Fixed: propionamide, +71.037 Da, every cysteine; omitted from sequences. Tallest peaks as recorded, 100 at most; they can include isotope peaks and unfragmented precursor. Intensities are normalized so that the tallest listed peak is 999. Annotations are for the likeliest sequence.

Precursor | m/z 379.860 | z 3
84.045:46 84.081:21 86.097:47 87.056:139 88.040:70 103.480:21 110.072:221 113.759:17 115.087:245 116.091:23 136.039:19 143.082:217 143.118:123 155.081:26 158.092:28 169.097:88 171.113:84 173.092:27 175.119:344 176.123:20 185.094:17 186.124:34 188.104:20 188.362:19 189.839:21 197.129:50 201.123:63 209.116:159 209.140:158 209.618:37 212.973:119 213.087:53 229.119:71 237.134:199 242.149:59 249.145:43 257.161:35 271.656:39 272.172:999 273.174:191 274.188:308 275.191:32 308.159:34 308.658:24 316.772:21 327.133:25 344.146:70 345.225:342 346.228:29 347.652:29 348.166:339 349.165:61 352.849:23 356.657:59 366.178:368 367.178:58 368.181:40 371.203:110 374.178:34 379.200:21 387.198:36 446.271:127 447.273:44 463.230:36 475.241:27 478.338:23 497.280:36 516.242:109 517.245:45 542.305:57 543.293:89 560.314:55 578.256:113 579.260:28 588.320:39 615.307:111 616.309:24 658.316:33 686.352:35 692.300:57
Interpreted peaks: y1 175.119, y2 274.188, y3 345.225, y4 446.271, y5 560.314, b2 237.134, b3 366.178, b4 463.230, b5 578.256, b6 692.300, y1-17 158.092, y2-17 257.161, y5-18 542.305, y5-17 543.293, y5-18^2 271.656, y6-17 658.316, b3-18 348.166, a2 209.140, internal AV-28 143.118, internal TA-18 155.081, internal AV 171.113, internal TA 173.092, internal PD-28 185.094, internal VE-28 201.123, internal PD 213.087, internal VE 229.119, internal PDN 327.133, E-18 immonium 84.045, N immonium 87.056, D immonium 88.040, H immonium 110.072, y1 iso1 176.123, y2 iso1 275.191, y3 iso1 346.228, b3 iso1 367.178, y4 iso1 447.273, b5 iso1 579.260
Leading candidate: HVEPDNTAVR
Reliability: secure
Monoisotopic mass: 1136.5574 Da
Bonds covered: 8 of 9
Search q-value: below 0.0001
Taxon: Bos taurus
Measured neutral mass: 1136.558 Da

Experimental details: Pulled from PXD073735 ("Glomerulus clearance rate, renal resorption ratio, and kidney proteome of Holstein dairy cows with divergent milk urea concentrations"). The specimen is from Bos taurus. Conditions of this sample: strain: German Holstein; material: kidney cortex and medulla; medium: total mixed ration, 15% crude protein. Digest: trypsin. For these measurements the instrument was Q Exactive HF.